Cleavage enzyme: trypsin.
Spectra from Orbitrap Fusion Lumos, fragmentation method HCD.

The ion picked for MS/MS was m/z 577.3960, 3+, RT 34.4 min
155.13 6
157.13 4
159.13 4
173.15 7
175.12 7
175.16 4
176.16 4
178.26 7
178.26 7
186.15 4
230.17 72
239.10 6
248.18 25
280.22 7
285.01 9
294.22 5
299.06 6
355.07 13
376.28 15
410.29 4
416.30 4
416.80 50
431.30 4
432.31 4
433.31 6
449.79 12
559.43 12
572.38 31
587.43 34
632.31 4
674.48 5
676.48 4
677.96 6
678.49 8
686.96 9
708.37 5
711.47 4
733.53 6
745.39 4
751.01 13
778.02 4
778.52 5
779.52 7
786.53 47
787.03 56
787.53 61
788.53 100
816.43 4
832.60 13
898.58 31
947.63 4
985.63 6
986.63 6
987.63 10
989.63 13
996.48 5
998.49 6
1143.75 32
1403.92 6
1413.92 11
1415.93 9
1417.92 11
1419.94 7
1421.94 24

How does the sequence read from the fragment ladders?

With a charge of 3+, the precursor at m/z 577.3960 amounts to 1729.166 Da as a neutral molecule.

y series, C-terminal residue first, counted from water plus a proton (19.018):
y1 376.28: +357.26 = K(+229.16)
y2 733.53: +357.25 = K(+229.16)
y3 832.60: +99.07 = V
y4 947.63: +115.03 = D
y6 1143.75: +196.12 = perhaps P + V (order unknown)
The last y ion falls 586.42 short of MH+, which corresponds to K(+229.16) with the terminal +229.16

From a start of one proton (1.007), the b ions read from the N-terminal end:
b1 587.43: +586.42 = K(+229.16) with the terminal +229.16
b ion 898.58: +311.15 = an unassigned stretch
The whole peptide (MH+ - H2O) lies 813.58 above the last b ion, matching an unassigned stretch

The steps fix [+229.1629]-K[+229.1629][196.12]DVK[+229.1629]K[+229.1629], where a mass stands for residues that they leave open.

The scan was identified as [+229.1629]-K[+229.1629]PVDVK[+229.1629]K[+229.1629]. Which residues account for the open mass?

196.12 = PV (calculated 196.121)
Its calculated mass is 1729.164 Da, and the precursor gives 1729.166.

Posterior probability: 0.99
Peak assignments: whole tag = 230.17 | y3^2 = 416.80 | b1 = 587.43 | y6 = 1143.75 | y6^2 = 572.38 | b4 = 898.58 | y1 = 376.28 | y3 = 832.60 | b4^2 = 449.79 | a1 = 559.43 | b6^2 = 677.96 | y2 = 733.53 | b1^2 = 294.22 | y4 = 947.63